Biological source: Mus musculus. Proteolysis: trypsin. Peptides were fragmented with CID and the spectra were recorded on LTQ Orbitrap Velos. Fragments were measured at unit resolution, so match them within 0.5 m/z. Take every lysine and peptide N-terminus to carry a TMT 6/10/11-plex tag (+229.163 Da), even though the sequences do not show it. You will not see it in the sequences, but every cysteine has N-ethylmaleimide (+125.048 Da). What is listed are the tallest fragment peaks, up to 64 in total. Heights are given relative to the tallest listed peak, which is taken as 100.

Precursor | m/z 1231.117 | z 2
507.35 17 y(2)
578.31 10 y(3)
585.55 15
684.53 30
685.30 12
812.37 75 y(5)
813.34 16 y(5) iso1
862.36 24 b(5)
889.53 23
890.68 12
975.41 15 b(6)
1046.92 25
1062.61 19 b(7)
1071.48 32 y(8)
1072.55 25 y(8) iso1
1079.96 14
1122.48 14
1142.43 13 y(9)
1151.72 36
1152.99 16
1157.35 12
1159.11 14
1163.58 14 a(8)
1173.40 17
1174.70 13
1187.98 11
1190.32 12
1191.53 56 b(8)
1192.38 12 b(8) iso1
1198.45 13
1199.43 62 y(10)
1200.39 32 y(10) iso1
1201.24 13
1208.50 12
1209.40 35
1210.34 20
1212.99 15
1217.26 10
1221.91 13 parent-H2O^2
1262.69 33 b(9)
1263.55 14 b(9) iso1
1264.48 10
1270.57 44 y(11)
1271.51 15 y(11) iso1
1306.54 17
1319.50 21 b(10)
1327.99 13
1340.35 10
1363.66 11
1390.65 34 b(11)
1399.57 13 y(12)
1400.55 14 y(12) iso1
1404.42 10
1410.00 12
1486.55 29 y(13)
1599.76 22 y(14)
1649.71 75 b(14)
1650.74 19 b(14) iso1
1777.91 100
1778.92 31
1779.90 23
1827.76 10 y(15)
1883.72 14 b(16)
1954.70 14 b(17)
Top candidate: LGSFCLSEAGAGSDSFAMK
Conf.: high, 99%
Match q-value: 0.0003 | Source protein: Short/branched chain specific acyl-CoA dehydrogenase, mitochondrial (Acadsb, Q9DBL1)